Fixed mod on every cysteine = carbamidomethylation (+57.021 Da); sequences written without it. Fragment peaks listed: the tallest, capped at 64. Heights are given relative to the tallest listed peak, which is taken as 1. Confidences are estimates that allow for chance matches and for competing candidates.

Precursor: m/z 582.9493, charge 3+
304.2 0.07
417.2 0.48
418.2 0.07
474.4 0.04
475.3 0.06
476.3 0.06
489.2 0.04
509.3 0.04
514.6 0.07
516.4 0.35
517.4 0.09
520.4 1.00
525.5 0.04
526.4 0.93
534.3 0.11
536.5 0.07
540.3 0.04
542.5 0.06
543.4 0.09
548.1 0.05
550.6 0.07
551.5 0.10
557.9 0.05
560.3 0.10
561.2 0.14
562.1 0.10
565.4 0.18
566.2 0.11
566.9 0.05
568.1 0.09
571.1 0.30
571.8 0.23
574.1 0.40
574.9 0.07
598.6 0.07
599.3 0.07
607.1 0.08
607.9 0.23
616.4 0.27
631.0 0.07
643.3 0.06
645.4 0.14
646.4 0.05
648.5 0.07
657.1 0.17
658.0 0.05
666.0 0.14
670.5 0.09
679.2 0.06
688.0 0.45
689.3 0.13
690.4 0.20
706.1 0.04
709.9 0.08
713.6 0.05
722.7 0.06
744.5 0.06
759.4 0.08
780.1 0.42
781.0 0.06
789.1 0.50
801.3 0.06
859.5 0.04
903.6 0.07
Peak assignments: [(526.4, "y12 3+"), (789.1, "y12 2+"), (417.2, "y3"), (688.0, "y11 2+"), (516.4, "y4"), (616.4, "b5 or b10 2+"), (657.1, "b11-H2O 2+"), (645.4, "y5"), (666.0, "b11 2+"), (517.4, "y4 M+1"), (759.4, "y6"), (418.2, "y3 M+1"), (599.3, "b5-NH3"), (631.0, "y10 2+"), (304.2, "y2"), (646.4, "y5 M+1"), (859.5, "b7")]
Best candidate: GLW(ox)NEDKENEVIER, leaning, 75%
Observed mass: 1745.826 Da

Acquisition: The sample material stems from Staphylococcus aureus subsp. aureus str. Newman. The sample: strain: Newman; material: cells; medium: chemically defined medium without methionine; treatment: methionine addition after methionine deprivation; dose: 10 mM methionine; time: 60 min after methionine addition; method: Orbitrap Elite, label-free. Enzyme: trypsin. Fragmentation mode: CID. Expect fragment mass errors of up to 0.5 m/z.